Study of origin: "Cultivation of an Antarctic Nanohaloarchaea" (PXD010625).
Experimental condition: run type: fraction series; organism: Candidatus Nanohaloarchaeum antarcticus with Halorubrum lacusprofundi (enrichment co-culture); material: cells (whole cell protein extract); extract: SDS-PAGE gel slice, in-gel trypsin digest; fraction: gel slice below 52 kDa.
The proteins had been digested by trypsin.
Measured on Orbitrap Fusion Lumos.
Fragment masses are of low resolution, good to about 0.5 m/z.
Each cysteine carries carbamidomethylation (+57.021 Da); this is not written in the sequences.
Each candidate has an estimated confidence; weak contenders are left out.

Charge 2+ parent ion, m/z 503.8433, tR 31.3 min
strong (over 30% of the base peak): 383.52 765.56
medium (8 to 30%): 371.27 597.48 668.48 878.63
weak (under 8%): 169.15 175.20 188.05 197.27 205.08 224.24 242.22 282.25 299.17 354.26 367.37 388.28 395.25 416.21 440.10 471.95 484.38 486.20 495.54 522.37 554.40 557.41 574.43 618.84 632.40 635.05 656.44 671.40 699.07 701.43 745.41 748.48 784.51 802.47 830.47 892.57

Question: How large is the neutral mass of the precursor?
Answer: It comes to 1005.672 Da, via (m/z − 1.00728) × 2.

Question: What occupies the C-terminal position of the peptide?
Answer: Residue: arginine (R).

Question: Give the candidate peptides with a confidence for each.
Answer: {"KLPALIPVR": "99%"}

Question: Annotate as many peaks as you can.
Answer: y1 at 175.20, b2 at 242.22, y3 at 371.27, y7++ at 383.52, y8++ at 440.10, y4 at 484.38, y5 at 597.48, y6 at 668.48, y7 at 765.56, y8 at 878.63

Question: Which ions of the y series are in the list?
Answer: y1, y3, y4, y5, y6, y7 and y8.

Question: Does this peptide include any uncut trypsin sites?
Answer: Yes; the enzyme missed 1, after K1.

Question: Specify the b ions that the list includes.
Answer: b2.

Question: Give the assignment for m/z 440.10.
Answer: The ion y8++ accounts for m/z 440.10: the last 8 residues (LPALIPVR), charge 2+.